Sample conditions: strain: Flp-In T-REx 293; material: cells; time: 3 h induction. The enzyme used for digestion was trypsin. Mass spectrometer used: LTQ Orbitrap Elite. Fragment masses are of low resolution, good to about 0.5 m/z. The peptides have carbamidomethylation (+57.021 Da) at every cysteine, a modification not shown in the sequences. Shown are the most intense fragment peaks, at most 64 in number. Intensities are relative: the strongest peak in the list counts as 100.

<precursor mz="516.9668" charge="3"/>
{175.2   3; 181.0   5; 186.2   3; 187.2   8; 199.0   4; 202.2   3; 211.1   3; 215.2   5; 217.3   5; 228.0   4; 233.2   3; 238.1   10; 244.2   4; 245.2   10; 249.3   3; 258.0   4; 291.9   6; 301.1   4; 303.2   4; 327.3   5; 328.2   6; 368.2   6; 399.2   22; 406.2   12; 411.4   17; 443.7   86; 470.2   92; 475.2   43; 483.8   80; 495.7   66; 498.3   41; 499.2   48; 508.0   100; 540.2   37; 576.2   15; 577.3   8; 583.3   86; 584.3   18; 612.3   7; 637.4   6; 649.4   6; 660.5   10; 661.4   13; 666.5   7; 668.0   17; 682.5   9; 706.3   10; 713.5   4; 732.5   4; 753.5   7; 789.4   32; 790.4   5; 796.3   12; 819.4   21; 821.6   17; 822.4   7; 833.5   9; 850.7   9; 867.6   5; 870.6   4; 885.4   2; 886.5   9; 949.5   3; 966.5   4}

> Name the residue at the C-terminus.
R, that is, arginine.

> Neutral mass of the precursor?
Result 1547.879 Da; calc: (m/z − 1.00728) × 3.

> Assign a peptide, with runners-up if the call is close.
K(+4)R(+6)EELSNVLAAM(ox)R(+6) 0.99

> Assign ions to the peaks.
  181.0 y1
  328.2 y2
  399.2 y3
  406.2 b3-H2O
  470.2 y4
  483.8 b8++
  499.2 y9++
  540.2 b9++
  576.2 b10++
  583.3 y5
  584.3 y5 isotope
  649.4 b5-NH3
  666.5 b5
  682.5 y6
  753.5 b6
  796.3 y7
  867.6 b7
  966.5 b8

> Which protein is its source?
Large ribosomal subunit protein eL36 (RPL36, Q9Y3U8), residues 86 to 98.